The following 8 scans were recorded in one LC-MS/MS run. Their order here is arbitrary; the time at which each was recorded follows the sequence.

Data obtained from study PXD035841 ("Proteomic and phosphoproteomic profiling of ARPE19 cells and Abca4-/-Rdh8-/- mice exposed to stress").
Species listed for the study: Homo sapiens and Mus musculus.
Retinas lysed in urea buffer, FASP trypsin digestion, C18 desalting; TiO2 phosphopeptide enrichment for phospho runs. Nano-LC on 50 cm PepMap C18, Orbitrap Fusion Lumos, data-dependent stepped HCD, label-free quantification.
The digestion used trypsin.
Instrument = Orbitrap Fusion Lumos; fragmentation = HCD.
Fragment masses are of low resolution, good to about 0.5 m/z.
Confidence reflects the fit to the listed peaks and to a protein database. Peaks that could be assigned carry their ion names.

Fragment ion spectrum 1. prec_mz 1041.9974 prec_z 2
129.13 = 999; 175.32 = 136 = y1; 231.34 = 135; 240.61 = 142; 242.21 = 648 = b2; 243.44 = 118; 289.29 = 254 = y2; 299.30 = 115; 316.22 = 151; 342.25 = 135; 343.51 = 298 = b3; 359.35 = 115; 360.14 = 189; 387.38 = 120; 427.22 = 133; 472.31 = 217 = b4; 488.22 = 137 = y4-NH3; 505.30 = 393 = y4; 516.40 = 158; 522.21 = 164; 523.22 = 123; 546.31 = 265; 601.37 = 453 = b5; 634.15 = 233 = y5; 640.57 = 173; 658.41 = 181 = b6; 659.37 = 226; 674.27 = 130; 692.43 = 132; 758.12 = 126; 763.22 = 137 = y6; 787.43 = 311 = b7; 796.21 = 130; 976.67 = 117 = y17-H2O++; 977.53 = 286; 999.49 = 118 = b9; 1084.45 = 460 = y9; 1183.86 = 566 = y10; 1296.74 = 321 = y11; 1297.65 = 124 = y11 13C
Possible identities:
#1 LKTEEGEIVYSAEESENR (99%)
Retention time: 44.8 min

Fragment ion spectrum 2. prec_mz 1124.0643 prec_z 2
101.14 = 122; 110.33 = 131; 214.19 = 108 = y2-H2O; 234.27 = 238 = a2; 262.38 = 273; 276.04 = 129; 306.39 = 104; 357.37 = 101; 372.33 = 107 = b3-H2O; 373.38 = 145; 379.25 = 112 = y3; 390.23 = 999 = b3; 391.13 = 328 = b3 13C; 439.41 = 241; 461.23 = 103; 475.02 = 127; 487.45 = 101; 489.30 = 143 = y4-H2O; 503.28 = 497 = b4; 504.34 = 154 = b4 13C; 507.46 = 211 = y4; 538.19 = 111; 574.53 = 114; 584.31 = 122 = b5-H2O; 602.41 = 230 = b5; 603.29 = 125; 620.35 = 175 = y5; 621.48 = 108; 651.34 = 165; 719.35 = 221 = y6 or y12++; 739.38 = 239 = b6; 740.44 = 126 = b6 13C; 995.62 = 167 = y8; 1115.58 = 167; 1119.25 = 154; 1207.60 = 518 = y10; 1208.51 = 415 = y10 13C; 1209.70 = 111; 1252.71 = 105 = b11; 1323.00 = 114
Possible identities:
#1 NFQIVHADDPDYIVLQFGR (99%)
Retention time: 72.3 min

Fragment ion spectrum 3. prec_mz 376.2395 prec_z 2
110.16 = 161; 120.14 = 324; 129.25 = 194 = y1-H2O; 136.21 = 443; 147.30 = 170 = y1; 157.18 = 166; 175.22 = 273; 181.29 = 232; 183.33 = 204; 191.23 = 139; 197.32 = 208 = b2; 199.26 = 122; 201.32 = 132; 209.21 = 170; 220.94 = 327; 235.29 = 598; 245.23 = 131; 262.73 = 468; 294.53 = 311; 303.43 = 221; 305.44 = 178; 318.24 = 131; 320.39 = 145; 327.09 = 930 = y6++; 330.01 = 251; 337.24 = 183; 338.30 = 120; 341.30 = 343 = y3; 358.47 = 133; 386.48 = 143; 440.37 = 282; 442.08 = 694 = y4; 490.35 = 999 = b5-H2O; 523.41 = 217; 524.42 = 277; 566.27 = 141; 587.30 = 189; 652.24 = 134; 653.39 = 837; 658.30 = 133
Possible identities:
#1 VPITPPK (90%)
Retention time: 35.9 min

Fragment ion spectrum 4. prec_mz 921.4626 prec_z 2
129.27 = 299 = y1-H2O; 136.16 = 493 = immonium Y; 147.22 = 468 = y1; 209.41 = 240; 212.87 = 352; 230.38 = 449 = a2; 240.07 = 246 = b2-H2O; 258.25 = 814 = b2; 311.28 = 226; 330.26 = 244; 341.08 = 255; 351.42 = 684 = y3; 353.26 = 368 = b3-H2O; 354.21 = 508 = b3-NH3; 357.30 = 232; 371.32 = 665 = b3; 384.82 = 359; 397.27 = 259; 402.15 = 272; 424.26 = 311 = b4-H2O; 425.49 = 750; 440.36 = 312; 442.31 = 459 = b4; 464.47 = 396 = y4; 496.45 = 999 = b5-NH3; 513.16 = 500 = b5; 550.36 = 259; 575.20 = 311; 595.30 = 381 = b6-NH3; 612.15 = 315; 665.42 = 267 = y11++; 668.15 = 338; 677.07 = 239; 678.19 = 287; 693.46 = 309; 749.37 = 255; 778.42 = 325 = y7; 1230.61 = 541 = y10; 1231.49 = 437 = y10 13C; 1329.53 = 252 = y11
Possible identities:
#1 QELAAVC[Carbamidomethyl]YETNVLGFK (99%)
Retention time: 68.1 min

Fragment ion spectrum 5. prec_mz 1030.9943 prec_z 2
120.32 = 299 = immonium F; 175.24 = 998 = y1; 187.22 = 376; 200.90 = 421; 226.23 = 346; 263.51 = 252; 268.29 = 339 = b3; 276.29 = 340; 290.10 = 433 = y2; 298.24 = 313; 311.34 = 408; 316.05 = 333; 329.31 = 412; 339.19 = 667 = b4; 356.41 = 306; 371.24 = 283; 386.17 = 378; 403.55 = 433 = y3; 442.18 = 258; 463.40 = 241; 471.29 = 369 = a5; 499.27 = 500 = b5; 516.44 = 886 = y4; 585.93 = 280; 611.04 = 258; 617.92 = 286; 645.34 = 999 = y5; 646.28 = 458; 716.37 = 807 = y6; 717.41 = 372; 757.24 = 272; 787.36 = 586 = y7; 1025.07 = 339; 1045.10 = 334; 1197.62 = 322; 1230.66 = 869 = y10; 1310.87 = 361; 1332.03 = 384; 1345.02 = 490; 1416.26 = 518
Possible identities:
#1 LGPAC[Carbamidomethyl]FANWQEAAELLDR (99%)
Retention time: 80.7 min

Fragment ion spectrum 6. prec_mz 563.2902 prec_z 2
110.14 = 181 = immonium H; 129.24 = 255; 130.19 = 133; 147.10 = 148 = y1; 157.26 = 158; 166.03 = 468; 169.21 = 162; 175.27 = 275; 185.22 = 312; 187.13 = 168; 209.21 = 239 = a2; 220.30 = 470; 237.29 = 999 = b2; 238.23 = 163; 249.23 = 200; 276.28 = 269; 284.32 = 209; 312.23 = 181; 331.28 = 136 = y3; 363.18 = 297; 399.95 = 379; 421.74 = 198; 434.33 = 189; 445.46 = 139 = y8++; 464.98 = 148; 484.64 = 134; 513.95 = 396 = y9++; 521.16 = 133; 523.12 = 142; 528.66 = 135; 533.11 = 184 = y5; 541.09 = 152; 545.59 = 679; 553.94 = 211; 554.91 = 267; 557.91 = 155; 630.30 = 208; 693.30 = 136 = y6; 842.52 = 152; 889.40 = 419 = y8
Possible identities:
#1 VHPVC[Carbamidomethyl]SDAIK (99%)
Retention time: 30.0 min

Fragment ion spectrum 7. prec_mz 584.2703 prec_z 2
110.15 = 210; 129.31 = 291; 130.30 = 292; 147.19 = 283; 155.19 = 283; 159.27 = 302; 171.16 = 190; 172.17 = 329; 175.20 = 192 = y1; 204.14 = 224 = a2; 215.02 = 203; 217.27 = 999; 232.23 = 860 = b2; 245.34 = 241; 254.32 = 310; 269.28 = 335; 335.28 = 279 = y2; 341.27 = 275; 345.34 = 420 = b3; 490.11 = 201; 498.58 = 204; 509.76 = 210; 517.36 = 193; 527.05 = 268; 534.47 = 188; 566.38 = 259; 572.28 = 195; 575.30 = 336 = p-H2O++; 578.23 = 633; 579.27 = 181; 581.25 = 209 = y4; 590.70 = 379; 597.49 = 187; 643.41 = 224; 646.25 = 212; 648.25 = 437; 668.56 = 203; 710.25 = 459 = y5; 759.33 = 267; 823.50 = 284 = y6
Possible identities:
#1 AC[Carbamidomethyl]ILEM[Oxidation]VC[Carbamidomethyl]R (99%)
Retention time: 47.6 min

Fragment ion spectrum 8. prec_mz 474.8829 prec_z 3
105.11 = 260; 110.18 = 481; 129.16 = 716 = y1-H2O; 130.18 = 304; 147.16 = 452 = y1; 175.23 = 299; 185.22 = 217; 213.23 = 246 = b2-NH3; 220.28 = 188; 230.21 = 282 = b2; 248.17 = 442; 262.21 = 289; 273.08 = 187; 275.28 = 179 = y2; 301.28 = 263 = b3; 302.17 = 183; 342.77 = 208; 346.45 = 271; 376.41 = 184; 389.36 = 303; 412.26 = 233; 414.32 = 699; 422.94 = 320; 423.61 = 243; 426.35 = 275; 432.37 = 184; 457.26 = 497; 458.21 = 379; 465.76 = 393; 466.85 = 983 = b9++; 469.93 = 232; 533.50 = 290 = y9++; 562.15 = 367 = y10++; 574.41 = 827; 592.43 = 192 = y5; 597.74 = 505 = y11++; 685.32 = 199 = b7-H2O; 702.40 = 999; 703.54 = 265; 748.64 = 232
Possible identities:
#1 DNAGDETQTTDKK (99%)
Retention time: 26.7 min